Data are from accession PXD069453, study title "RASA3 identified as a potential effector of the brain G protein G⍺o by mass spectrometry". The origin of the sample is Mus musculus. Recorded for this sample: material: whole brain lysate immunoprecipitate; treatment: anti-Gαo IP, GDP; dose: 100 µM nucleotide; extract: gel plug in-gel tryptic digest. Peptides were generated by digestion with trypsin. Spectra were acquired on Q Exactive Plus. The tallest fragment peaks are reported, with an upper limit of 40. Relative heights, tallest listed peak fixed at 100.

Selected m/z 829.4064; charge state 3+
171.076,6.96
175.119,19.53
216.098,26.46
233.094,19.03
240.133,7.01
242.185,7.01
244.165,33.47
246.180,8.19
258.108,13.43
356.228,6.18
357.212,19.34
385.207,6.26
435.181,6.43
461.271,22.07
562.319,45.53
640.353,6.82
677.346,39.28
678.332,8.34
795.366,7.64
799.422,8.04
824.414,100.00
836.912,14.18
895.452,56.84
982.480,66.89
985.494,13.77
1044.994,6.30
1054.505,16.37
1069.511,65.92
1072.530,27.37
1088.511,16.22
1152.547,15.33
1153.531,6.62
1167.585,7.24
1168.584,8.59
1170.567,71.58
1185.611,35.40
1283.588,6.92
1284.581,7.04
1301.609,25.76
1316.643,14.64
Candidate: LKDLNSQADSLMTSSAFDTSQVK
Chance of being right: 0.99
PTMs: none; Formula: C104H172N28O40S; Theoretical neutral mass: 2485.2006 Da; Precursor error: -1.3 ppm; Intensity explained: 83%; Source protein: Spectrin alpha chain, non-erythrocytic 1 (Sptan1, P16546); Protein positions: 1714-1736; Taxon: Mus musculus; Neutral mass: 2485.197 Da
Fragment ions: 824.414 y(7), 1170.567 y(11), 982.480 y(9), 1069.511 y(10), 895.452 y(8), 562.319 y(5), 677.346 y(6), 1185.611 b(11), 1072.530 b(10), 216.098 SQ internal, 1301.609 y(12), 461.271 y(4), 357.212 b(3), 233.094 MT internal, 1054.505 b(10)-H2O, 1152.547 y(11)-H2O, 1316.643 b(12), 985.494 b(9), 1168.584 b(11)-NH3, 246.180 y(2), 799.422 b(7), 1167.585 b(11)-H2O, 1284.581 y(12)-NH3, 242.185 b(2), 1283.588 y(12)-H2O, 1153.531 y(11)-NH3, 356.228 y(3)-H2O